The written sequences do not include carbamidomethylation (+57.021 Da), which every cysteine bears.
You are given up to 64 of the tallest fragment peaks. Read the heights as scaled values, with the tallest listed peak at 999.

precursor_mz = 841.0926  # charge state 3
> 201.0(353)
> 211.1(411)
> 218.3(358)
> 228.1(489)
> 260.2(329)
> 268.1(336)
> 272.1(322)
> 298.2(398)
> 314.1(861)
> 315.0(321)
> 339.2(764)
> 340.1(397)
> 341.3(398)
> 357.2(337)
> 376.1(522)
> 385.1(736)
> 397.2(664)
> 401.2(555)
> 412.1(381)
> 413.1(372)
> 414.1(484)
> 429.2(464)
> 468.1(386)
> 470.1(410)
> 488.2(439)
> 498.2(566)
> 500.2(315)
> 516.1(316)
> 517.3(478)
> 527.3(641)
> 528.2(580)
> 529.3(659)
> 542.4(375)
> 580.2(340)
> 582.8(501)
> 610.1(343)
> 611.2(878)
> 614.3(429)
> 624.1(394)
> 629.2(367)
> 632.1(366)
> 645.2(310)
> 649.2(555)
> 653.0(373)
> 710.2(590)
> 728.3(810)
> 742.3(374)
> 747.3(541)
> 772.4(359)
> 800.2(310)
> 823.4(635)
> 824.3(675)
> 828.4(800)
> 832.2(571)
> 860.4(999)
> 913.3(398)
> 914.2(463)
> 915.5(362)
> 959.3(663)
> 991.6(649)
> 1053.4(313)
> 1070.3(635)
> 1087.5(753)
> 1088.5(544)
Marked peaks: 228.1 b2, 260.2 y2, 517.3 y5, 527.3 b9(2+), 649.2 y12(2+), 747.3 y7, 860.4 y8, 959.3 y9, 1053.4 b9, 1087.5 y10, 1088.5 y10 isotope
Call: KVQYGYNEAGNPIQVIDDAEGLK
Reliability: 90%
Theoretical neutral mass: 2520.2496 Da | Share of listed intensity explained: 20% | Bonds covered: 9 of 22 | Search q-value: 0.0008 | Observed mass: 2520.256 Da | Residues the ladder does not order: K1-V2, Q3-A9, G10-N11, P12-I13, A19-G21, L22-K23

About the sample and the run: The sample material stems from Bacillus subtilis subsp. subtilis NCIB 3610 = ATCC 6051 = DSM 10. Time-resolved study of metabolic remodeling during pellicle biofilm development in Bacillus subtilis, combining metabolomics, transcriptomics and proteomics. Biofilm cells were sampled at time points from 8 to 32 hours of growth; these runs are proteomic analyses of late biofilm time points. The sample: strain: NCIB 3610; material: pellicle biofilm cells; time: 28 h. Cleavage enzyme: trypsin. MS/MS fragmentation: HCD. Fragment tolerance: 0.5 m/z.